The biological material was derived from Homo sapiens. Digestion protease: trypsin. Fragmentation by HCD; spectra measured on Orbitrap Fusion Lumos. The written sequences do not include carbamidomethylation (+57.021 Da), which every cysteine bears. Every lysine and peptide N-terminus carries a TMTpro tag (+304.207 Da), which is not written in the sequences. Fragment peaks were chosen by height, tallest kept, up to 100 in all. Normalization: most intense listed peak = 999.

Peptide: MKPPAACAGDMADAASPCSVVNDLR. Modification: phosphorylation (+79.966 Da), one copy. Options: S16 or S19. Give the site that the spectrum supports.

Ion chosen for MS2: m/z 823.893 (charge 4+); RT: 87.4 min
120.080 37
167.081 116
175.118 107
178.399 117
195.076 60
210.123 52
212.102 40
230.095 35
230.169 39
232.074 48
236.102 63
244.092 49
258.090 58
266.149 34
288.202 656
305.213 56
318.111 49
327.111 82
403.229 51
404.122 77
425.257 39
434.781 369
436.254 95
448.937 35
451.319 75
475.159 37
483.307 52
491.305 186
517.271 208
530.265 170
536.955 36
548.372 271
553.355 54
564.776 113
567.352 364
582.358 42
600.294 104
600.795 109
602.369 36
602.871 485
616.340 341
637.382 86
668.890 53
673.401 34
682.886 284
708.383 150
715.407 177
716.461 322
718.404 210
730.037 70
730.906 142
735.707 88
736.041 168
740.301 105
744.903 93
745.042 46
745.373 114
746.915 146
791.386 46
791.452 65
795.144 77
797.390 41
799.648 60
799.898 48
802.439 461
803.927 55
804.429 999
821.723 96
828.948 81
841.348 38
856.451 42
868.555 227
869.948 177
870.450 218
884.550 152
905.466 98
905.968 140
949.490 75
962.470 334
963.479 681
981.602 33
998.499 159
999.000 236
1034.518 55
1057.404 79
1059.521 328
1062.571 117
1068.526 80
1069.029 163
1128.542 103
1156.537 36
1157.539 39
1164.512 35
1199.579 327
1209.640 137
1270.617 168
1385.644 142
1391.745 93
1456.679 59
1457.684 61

With the modification at S16, the peptide reads MKPPAACAGDMADAAS[Phospho]PCSVVNDLR. Supporting ion data: y7 at 802.439, y8 at 962.470 and y9 at 1059.521. Fit: S16, not S19.

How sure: 0.99
What each peak is: 175.118 is y1; 288.202 is y2; 403.229 is y3; 517.271 is y4; 616.340 is y5; 715.407 is y6; 802.439 is y7; 962.470 is y8; 1059.521 is y9; 530.265 is y9++; 436.254 is b1; 868.555 is b2; 434.781 is b2++; 483.307 is b3++; 567.352 is b5++; 602.871 is b6++; 682.886 is b7++; 718.404 is b8++; 746.915 is b9++; 804.429 is b10++; 869.948 is b11++; 905.466 is b12++; 998.499 is b14++; 1128.542 is y10-H3PO4; 564.776 is y10-H3PO4++; 1199.579 is y11-H3PO4; 600.294 is y11-H3PO4++; 1270.617 is y12-H3PO4; 1385.644 is y13-H3PO4; 1456.679 is y14-H3PO4; 1068.526 is b16-H3PO4++; 1157.539 is b17-NH3++; 230.095 is internal-PC-CO; 232.074 is internal-AC; 244.092 is internal-AGD; 258.090 is internal-PC; 266.149 is internal-PPA; 318.111 is internal-DMA; 404.122 is internal-CAGD; 305.213 is cleaved tag; 600.795 is y11-H3PO4++ 13C; 870.450 is b11++ 13C; 905.968 is b12++ 13C; 999.000 is b14++ 13C; 1069.029 is b16-H3PO4++ 13C; 1457.684 is y14-H3PO4 13C